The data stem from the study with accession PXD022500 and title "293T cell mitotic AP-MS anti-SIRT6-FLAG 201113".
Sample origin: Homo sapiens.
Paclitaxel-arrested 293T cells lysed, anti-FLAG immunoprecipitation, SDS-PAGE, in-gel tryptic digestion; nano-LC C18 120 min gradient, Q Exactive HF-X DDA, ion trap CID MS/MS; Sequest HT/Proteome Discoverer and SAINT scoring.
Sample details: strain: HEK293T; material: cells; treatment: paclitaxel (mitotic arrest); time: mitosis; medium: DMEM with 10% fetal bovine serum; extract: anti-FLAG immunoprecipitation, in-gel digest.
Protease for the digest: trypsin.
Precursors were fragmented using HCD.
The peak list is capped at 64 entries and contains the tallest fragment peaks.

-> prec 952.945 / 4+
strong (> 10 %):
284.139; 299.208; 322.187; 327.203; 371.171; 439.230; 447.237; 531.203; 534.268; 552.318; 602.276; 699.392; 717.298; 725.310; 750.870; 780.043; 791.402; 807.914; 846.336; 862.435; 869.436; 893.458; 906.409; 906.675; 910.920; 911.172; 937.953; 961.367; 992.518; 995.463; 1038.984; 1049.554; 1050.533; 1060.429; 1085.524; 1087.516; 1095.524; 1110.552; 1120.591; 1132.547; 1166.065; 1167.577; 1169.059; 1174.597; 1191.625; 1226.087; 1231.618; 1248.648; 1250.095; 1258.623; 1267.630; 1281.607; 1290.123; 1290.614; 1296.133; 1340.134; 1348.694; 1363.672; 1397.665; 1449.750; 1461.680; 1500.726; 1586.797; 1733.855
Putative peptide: GLPWSC(cam)SVEDVQNFLSDC(cam)TIHDGAAGVH(cam)FIYTR
Probability correct: 0.90
Modified residues: carbamidomethylation on C6, carbamidomethylation on C18 and carbamidomethylation on H28
Monoisotopic mass: 3807.7410 Da
Share of listed intensity explained: 49%
Bonds covered: 19 of 32
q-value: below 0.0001
Protein: Heterogeneous nuclear ribonucleoprotein F (HNRNPF, P52597)
Species: Homo sapiens
Peak labels:
1038.984 → y18^2
1095.524 → y19^2
284.139 → internal-PW
1248.648 → y11
1226.087 → y21^2
750.870 → y13^2
1500.726 → y13
1169.059 → y20^2
699.392 → y5
893.458 → y6
1290.614 → y22^2 isotope
937.953 → y16^2
1363.672 → y12
1120.591 → y9
1049.554 → y8
371.171 → internal-PWS
1281.607 → y22-NH3^2
995.463 → y17^2
1191.625 → y10
717.298 → internal-PWSC(cam)SV
439.230 → y3
552.318 → y4
1461.680 → y25^2
447.237 → y6^2
1290.123 → y22^2
531.203 → internal-PWSC(cam)
1231.618 → y11-NH3
992.518 → y7
1174.597 → y10-NH3